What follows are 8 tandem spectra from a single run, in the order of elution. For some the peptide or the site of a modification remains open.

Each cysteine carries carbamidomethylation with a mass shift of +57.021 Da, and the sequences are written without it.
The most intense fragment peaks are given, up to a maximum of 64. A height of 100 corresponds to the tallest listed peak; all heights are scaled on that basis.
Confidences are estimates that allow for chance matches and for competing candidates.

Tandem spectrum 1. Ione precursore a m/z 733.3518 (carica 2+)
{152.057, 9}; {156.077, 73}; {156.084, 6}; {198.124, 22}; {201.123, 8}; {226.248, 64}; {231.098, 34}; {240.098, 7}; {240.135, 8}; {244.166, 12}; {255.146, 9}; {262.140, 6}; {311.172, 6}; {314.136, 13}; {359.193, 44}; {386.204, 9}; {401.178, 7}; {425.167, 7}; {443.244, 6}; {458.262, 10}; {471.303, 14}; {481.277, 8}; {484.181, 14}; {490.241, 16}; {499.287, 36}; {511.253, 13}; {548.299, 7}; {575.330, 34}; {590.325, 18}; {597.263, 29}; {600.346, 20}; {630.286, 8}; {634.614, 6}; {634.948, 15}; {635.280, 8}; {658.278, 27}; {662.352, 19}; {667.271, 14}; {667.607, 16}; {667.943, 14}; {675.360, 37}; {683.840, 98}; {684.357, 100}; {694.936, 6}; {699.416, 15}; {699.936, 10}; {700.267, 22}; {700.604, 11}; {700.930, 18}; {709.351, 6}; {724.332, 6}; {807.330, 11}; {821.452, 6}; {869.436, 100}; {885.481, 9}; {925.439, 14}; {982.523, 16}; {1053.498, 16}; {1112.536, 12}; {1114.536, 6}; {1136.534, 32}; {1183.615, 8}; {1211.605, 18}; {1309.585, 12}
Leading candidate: STS[Phospho]KIPGQEVPDK
Confidence: medium
Other contenders: S[Phospho]TSKIPGQEVPDK - very low
These differ only in where the modification sits.
Protein's organism: Arabidopsis thaliana
Observed mass: 1464.689 Da
Identified fragments under the best match:
262.14 y2
359.19 y3
386.20 b4-H3PO4
458.26 y4
484.18 b4
499.29 b5-H3PO4
511.25 PGQEV internal
590.33 y11-H3PO4++
597.26 b5
684.36 precursor-H3PO4++
869.44 y8
982.52 y9

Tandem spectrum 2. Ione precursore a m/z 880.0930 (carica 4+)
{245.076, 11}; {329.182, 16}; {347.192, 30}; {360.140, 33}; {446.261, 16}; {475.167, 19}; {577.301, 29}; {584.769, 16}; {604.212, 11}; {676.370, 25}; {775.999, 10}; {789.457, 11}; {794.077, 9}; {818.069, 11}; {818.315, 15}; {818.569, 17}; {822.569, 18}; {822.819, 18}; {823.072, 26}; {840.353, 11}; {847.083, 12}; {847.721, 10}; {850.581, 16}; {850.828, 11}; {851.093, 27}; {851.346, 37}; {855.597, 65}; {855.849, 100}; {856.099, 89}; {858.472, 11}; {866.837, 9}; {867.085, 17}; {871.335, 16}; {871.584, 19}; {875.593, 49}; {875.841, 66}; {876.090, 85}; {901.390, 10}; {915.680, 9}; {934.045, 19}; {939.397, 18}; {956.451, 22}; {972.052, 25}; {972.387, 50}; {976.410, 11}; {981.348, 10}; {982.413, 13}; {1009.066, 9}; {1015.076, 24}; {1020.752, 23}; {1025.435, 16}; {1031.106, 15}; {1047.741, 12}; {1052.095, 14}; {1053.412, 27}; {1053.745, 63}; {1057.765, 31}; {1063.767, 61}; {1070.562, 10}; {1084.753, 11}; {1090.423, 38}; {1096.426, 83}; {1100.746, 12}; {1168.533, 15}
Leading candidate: TEEDENDDEDHEHKDDKTS[Phospho]PDS[Phospho]IVMVEAK
Confidence: medium
Other contenders: TEEDENDDEDHEHKDDKT[Phospho]SPDS[Phospho]IVMVEAK - very low
These differ only in where the modification sits.
Observed mass: 3516.343 Da
Identified fragments under the best match:
329.18 y3-H2O
347.19 y3
360.14 b3
446.26 y4
475.17 b4
577.30 y5
584.77 y10++
604.21 b5
676.37 y6
776.00 y19+++
789.46 y7
822.57 y27++++
822.82 y27++++ 13C
823.07 y27++++ 13C2
840.35 y14++
855.60 precursor-H3PO4++++
855.85 precursor-H3PO4++++ 13C
856.10 precursor-H3PO4++++ 13C2
858.47 y8-H3PO4
875.59 precursor-H2O++++
875.84 precursor-NH3++++
876.09 precursor-NH3++++ 13C
934.05 y23+++
956.45 y8
972.05 y24+++
972.39 y24+++ 13C
1015.08 y25+++
1053.41 y26+++
1053.75 y26+++ 13C
1070.56 y10-H3PO4
1096.43 y27+++
1100.75 b27+++
1168.53 y10

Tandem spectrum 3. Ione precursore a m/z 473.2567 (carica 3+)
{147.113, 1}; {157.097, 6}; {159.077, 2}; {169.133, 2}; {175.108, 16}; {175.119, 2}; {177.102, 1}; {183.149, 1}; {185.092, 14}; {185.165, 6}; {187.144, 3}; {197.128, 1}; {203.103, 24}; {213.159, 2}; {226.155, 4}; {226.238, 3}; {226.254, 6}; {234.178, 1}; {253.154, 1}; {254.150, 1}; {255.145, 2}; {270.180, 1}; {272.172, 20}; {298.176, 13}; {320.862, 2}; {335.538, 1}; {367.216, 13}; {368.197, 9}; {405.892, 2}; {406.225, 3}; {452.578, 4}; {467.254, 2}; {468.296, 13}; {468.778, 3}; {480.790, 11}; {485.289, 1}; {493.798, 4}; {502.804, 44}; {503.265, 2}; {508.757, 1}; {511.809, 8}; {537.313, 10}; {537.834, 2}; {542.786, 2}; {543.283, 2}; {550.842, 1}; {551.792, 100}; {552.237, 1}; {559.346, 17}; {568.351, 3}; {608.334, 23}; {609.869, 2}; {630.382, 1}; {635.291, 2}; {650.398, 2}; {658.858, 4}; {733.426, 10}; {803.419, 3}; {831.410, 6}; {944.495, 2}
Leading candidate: TTIPIRTS[Phospho]PVPR
Confidence: high
Other contenders: none
Error: -0.5 ppm
Share of listed intensity explained: 73%
Bond coverage: 8 of 11
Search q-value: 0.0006
Observed mass: 1416.748 Da
Identified fragments:
169.13 PV-CO internal
175.11 a2
175.12 y1
185.09 b2-H2O
197.13 PV internal
203.10 b2
255.15 y2-NH3
272.17 y2
298.18 b3-H2O
368.20 y9+++
405.89 y10+++
406.23 y10+++ 13C
467.25 precursor-H2O+++
468.30 y4
502.80 y9-H3PO4++
503.27 y8++
537.31 y5-H3PO4
542.79 y9-H2O++
543.28 y9-NH3++
551.79 y9++
559.35 y10-H3PO4++
608.33 y10++
609.87 y11-H3PO4++
635.29 y5
658.86 y11++

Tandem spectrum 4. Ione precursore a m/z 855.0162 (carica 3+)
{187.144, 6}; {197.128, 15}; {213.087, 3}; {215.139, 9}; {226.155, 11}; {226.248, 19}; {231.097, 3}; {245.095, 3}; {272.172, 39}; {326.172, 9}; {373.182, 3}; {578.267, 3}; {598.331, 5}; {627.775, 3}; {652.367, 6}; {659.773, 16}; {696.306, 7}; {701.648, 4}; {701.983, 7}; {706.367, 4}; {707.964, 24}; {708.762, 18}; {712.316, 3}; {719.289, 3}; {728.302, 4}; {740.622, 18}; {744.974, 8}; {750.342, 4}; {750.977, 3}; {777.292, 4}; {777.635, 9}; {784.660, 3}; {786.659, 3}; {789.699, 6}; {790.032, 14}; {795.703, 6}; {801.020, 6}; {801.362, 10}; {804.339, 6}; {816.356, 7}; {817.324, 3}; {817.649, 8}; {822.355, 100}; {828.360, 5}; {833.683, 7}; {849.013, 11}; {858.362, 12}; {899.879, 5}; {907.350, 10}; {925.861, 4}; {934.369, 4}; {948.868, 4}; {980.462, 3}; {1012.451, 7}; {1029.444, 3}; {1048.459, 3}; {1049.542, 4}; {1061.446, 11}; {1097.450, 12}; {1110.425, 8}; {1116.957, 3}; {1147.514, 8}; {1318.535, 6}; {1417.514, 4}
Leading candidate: ITEPKT[Phospho]PYHPM[Oxidation]MDDDGSLS[Phospho]PR
Confidence: fairly high
Other contenders: none
Error: +2.3 ppm
Share of listed intensity explained: 67%
Bond coverage: 8 of 20
Observed mass: 2562.027 Da
Identified fragments:
187.14 a2
197.13 b2-H2O
213.09 TE-H2O internal
215.14 b2
226.16 PK internal
231.10 TE internal
245.10 PM[Oxidation] internal
272.17 y2
326.17 b3-H2O
598.33 y6-H3PO4
652.37 b6-H3PO4
659.77 y12-H3PO4++
696.31 y6
708.76 y12++
728.30 y13-H3PO4++
740.62 y18+++
750.34 b6
777.29 y13++
804.34 PKT[Phospho]PYH internal
817.32 y20+++
822.36 precursor-H3PO4+++
833.68 precursor-CH4SO+++
849.01 precursor-H2O+++
858.36 y15-H3PO4++
907.35 y15++
925.86 b15-NH3++
934.37 b15++
948.87 y16-H3PO4++
1049.54 b9-H3PO4
1061.45 y18-H3PO4++
1097.45 b19-H3PO4++
1110.43 y18++
1147.51 b9
1318.54 y12-H3PO4

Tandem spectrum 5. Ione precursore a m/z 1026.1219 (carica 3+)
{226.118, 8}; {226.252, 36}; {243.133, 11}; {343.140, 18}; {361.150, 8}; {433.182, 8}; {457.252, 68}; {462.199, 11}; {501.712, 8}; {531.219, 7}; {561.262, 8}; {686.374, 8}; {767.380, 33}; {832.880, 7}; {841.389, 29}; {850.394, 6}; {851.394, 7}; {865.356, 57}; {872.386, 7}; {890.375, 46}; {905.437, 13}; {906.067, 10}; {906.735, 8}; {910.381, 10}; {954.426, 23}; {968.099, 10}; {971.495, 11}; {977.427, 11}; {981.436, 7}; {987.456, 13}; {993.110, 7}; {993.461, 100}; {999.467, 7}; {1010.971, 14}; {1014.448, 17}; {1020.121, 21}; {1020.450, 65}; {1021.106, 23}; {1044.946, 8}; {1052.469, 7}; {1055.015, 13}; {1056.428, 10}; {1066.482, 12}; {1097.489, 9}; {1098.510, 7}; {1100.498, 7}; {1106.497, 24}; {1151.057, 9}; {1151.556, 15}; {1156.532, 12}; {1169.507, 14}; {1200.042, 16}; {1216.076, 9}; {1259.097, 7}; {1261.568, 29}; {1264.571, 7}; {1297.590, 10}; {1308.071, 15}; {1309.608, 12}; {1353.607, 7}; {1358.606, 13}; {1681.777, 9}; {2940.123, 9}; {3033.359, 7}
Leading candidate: SSWTSESYQLKPQSSFSGSHPSGS[Phospho]PNAR
Confidence: fairly high
Other contenders: none
Error: +2.6 ppm
Share of listed intensity explained: 74%
Bond coverage: 12 of 27
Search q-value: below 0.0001
Observed mass: 3075.344 Da
Identified fragments:
226.12 PQ internal
343.14 b3-H2O
361.15 b3
433.18 y8++
457.25 y4
462.20 b4
501.71 y9++
531.22 b5-H2O
767.38 y8-H3PO4
841.39 y17-H3PO4++
865.36 y8
890.38 y17++
905.44 y18-H3PO4++
906.07 y25+++
954.43 y18++
968.10 y26+++
993.46 precursor-H3PO4+++
1010.97 y19++
1020.12 precursor-H2O+++
1020.45 precursor-NH3+++
1056.43 b9
1066.48 y20-NH3++
1097.49 b20-H2O++
1106.50 b20++
1151.06 y22-H3PO4++
1151.56 y22-H3PO4++ 13C
1156.53 y21++
1169.51 b10
1200.04 y22++
1259.10 y24-H3PO4++
1261.57 b24-H3PO4++
1264.57 y23++
1297.59 b11
1308.07 y24++
1309.61 y25-H3PO4++
1358.61 y25++
1681.78 y17-H3PO4

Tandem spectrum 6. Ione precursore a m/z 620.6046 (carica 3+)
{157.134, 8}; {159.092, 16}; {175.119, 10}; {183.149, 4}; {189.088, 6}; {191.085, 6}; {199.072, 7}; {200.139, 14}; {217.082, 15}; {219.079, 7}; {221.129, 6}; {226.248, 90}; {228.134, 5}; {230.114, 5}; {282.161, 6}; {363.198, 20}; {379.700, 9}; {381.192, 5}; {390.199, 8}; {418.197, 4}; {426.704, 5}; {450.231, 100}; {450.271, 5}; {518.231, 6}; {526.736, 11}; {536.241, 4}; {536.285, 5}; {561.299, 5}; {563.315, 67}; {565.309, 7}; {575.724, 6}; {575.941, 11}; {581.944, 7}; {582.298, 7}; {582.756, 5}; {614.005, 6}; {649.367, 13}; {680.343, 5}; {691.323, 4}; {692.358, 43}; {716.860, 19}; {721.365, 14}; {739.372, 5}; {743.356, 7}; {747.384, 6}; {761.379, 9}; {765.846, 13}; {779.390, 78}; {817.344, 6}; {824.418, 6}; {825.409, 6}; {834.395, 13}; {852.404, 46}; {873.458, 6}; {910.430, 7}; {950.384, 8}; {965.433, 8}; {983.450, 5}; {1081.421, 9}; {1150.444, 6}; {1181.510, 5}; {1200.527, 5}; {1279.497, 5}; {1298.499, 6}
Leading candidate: NLLHSS[Phospho]SMMSEISSTR
Confidence: low
Other contenders: NLLHSSS[Phospho]MMSEISSTR - very low; NLLHS[Phospho]SSMMSEISSTR - very low
These differ only in where the modification sits.
Observed mass: 1858.792 Da
Identified fragments under the best match:
175.12 y1
189.09 ST internal
191.09 SM-CO internal
199.07 SE-H2O internal
200.14 a2
217.08 SE internal
219.08 SM internal
228.13 b2
282.16 y5++
363.20 y3
381.19 y7-H2O++
390.20 y7++
426.70 b8-H3PO4++
450.23 y4
563.32 y5
565.31 b5
575.72 b10-H2O++
692.36 y6
721.37 b7-H3PO4
761.38 y7-H2O
779.39 y7
852.40 b8-H3PO4
910.43 y8
950.38 b8
983.45 b9-H3PO4
1081.42 b9
1150.44 b10-H2O

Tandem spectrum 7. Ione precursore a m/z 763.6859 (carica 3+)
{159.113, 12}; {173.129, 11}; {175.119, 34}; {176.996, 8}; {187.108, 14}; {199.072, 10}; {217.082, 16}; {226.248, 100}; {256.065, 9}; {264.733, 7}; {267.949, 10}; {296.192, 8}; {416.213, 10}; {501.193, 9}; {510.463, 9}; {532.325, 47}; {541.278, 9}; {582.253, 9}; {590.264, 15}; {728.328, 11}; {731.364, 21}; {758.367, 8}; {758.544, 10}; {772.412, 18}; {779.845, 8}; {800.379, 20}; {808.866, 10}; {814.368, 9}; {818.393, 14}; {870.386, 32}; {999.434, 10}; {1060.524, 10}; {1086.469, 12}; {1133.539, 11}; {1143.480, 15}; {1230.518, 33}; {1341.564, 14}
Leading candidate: VSESSGALSLQSGSEGNS[Phospho]PFIR
Confidence: fairly high
Other contenders: none
Error: +1.6 ppm
Share of listed intensity explained: 55%
Bond coverage: 10 of 21
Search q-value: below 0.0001
Observed mass: 2288.036 Da
Identified fragments:
159.11 a2
175.12 y1
187.11 b2
199.07 SE-H2O internal
217.08 SE internal
416.21 SLQS internal
532.33 y4
731.36 b8
772.41 y7-H3PO4
779.85 y14++
800.38 b9-H2O
818.39 b9
870.39 y7
999.43 y8
1086.47 y9
1143.48 y10
1230.52 y11
1341.56 y12-NH3

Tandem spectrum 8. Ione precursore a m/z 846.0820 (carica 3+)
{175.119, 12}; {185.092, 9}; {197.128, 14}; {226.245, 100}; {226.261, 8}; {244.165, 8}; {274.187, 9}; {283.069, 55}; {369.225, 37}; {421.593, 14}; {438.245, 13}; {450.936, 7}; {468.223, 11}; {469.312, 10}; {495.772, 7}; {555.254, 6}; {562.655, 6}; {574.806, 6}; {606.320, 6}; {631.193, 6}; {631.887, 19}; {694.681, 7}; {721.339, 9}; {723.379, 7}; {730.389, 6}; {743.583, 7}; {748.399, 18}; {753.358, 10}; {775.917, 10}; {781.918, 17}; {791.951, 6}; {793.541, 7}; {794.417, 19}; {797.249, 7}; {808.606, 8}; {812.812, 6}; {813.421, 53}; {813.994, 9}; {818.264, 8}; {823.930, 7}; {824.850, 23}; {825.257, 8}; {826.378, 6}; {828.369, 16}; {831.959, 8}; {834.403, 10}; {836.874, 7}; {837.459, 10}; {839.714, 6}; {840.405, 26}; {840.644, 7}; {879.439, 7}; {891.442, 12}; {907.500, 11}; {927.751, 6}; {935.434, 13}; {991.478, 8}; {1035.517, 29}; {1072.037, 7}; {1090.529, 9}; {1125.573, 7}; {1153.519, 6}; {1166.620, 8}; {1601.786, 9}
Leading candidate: [Gln->pyro-Glu]-QRAEALAALTSAFNSSPSSKS[Phospho]PPR
Confidence: fairly high
Other contenders: none
Error: +4.8 ppm
Share of listed intensity explained: 35%
Bond coverage: 9 of 23
Observed mass: 2535.224 Da
Identified fragments:
175.12 y1
369.23 y3
438.25 y4-H3PO4
468.22 b4
495.77 b10-H2O++
555.25 y10++
574.81 b12-H2O++
723.38 b7
794.42 b8
813.42 precursor-H3PO4+++
837.46 y8-H3PO4
840.41 precursor-NH3+++
907.50 b9
935.43 y8
1035.52 b21-H3PO4++
1090.53 y21-H2O++
1125.57 y11-H3PO4
1166.62 b12
1601.79 b16

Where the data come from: Sample organism: Arabidopsis thaliana. The peptides result from digestion with trypsin. Which instrument and fragmentation? Q Exactive and HCD.